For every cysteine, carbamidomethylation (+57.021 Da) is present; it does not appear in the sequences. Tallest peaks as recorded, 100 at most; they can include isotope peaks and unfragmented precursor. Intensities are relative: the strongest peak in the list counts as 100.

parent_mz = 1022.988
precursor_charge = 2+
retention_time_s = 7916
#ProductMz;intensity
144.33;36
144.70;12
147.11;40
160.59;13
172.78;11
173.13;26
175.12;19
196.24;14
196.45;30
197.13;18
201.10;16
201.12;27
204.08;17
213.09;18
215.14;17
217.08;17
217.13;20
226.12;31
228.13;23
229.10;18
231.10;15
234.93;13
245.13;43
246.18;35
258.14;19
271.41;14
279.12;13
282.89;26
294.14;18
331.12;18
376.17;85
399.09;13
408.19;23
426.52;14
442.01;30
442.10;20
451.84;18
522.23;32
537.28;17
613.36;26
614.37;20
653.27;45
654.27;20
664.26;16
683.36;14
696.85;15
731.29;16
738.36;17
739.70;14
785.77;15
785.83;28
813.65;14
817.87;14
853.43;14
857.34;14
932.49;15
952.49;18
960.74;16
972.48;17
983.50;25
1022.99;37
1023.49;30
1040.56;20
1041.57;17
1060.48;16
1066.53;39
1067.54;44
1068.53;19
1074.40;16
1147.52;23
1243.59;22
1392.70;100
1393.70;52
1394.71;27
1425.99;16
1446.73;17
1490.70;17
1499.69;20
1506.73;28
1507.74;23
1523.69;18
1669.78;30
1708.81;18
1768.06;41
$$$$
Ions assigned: y1 (147.11), a2 (201.10), b2 (229.10), y2 (246.18), b3 (376.17), internal PFY (408.19), internal PFYN (522.23), b5 (653.27), b5 M+1 (654.27), y13^2 (696.85), y6 (738.36), y8 (952.49), precursor^2 (1022.99), precursor^2 M+1 (1023.49), y13 (1392.70), y13 M+1 (1393.70), y13 M+2 (1394.71), y14 (1506.73), y14 M+1 (1507.74), y15 (1669.78)
Proposed sequence: MPFYNPGGTQTLTEFDVK
Posterior probability: 90%
Alternative assignments: none close
Mods: none
Monoisotopic mass: 2043.9612 Da
Cleavages seen: 8 of 17
Protein: Nuclear pore complex protein Nup85 (NUP85, A0A671XDD7)
Organism: Sparus aurata
Observed mass: 2043.961 Da
Residues whose order the peaks leave open: M1-P2, P6-Q10, T11-L12, T13-D16

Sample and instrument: The sample derives from Sparus aurata. Experimental condition: material: skin mucus; treatment: hypoxia. The protease here was trypsin. Run on Q Exactive.